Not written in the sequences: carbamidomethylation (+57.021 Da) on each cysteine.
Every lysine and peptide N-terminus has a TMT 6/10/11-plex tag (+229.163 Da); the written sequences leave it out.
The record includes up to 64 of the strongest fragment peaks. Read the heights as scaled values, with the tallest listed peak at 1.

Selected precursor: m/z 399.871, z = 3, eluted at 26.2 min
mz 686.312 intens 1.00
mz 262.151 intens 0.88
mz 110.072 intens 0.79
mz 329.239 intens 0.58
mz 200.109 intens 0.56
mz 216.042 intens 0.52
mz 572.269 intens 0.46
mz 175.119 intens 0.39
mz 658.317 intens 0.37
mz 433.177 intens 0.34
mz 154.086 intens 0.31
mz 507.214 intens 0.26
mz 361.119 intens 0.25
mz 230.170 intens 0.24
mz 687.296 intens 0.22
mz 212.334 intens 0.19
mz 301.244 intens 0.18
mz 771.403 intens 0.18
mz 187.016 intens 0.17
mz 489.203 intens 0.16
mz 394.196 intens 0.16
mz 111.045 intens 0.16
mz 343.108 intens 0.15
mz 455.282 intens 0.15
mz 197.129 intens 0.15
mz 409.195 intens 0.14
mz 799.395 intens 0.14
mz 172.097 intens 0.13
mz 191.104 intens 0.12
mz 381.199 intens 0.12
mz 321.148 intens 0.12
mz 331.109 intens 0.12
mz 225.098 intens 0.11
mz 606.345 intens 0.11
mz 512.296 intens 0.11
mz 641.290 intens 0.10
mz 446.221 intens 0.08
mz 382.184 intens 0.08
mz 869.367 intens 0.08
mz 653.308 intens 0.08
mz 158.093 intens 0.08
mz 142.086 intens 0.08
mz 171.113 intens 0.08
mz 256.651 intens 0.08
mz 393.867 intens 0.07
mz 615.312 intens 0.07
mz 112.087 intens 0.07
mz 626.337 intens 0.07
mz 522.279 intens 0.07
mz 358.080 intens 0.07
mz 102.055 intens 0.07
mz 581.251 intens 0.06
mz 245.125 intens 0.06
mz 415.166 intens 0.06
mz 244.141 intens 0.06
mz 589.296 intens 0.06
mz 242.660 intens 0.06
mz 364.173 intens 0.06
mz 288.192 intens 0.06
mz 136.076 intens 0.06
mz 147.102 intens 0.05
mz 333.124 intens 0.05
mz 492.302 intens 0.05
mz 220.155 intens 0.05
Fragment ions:
175.119	y1
262.151	y2
200.109	y3 2+
512.296	y4
256.651	y4 2+
626.337	y5
869.367	y6
329.239	b1
572.269	b2
686.312	b3
799.395	b4
158.093	y1-NH3
244.141	y2-H2O
245.125	y2-NH3
381.199	y3-H2O
382.184	y3-NH3
191.104	y3-H2O 2+
301.244	a1
658.317	a3
771.403	a4
393.867	prec-H2O 3+
394.196	prec-NH3 3+
225.098	int. HS
358.080	int. Y[+79.9663]N
110.072	imm H
112.087	imm R-NH3
136.076	imm Y
216.042	imm Y(ph)
230.170	tag ion
Proposed peptide: VY[+79.9663]NIHSR, 99%
Modified residues: phosphorylation on Y2
Monoisotopic mass: 1196.5906 Da
Share of listed intensity explained: 64%
Backbone bonds with an ion: 6 of 6
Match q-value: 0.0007
From protein: Membrane protein BRI3 (BRI3, O95415)
Position in protein: 56-62
Precursor neutral mass: 1196.591 Da

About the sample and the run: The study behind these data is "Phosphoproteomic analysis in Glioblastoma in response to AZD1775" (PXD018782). Sample source (organism): Homo sapiens. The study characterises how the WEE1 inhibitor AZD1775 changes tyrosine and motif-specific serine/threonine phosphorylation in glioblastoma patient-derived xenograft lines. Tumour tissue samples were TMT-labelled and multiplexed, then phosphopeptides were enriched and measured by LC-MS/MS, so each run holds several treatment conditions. Recorded for this sample: strain: patient-derived xenograft line GBM22; material: glioblastoma xenograft tumour tissue; health: glioblastoma; method: TMT6plex labelling. The proteins were cleaved with trypsin. Fragmentation used: HCD.